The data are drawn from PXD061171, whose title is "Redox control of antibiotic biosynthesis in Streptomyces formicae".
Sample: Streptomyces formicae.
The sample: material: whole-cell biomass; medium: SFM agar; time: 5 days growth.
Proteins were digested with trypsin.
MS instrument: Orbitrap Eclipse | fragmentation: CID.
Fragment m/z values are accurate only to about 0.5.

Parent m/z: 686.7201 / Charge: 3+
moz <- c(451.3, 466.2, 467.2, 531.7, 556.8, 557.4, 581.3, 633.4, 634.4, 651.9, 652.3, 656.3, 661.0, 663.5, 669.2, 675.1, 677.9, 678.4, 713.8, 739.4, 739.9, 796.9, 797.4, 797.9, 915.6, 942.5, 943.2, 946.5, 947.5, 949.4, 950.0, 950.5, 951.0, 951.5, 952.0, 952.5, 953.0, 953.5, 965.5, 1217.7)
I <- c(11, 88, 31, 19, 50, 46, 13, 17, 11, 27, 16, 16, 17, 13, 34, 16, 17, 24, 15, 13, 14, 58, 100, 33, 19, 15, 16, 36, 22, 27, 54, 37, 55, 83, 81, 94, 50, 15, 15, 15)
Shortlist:
  (tmtpro)-AAGEVVDVK(tmtpro)DGYAR	favoured, 80%
Measured neutral mass: 2057.138 Da
Fragment matches:
466.2  y4
581.3  y5
556.8  y7^2
713.8  y10^2
633.4  b4
946.5  b7
739.9  b9^2
796.9  b10^2
942.5  b13^2
467.2  y4 M+1
947.5  b7 M+1